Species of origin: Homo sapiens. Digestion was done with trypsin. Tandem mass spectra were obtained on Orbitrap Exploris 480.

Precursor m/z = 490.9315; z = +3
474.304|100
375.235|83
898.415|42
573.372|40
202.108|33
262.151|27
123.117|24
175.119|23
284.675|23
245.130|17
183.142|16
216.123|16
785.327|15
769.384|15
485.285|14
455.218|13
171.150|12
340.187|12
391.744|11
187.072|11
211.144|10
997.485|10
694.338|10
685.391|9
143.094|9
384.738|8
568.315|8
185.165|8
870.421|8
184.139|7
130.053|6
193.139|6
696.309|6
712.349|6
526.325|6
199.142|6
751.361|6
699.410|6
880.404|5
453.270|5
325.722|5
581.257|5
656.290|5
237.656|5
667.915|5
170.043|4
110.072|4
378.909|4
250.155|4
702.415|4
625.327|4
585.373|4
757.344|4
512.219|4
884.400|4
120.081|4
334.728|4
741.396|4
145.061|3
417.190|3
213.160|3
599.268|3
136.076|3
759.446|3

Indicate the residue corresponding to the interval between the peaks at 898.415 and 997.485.
The distance between the peaks is 99.070, which fits the residue mass of valine (V), 99.068.

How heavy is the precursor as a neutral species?
By the relation M = (m/z − 1.00728) × 3, M is 1469.773 Da.

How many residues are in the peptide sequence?
14 residues in total.

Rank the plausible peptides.
#1 IPIEDGSGEVVLSR (prob. 98%)

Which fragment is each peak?
145.061	GS internal
171.150	VV-CO internal
175.119	y1+
185.165	VL-CO internal
187.072	GE internal
199.142	VV internal
211.144	b2+
213.160	VL internal
237.656	y4++
262.151	y2+
340.187	PIE internal
375.235	y3+
453.270	b4+
474.304	y4+
573.372	y5+
599.268	PIEDGS internal
685.391	y6-NH3+
694.338	b7-H2O+
702.415	y6+
712.349	b7+
751.361	b8-H2O+
870.421	a9+
880.404	b9-H2O+
898.415	b9+
997.485	b10+

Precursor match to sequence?
theoretical_mz=490.9315; error=+0.1 ppm.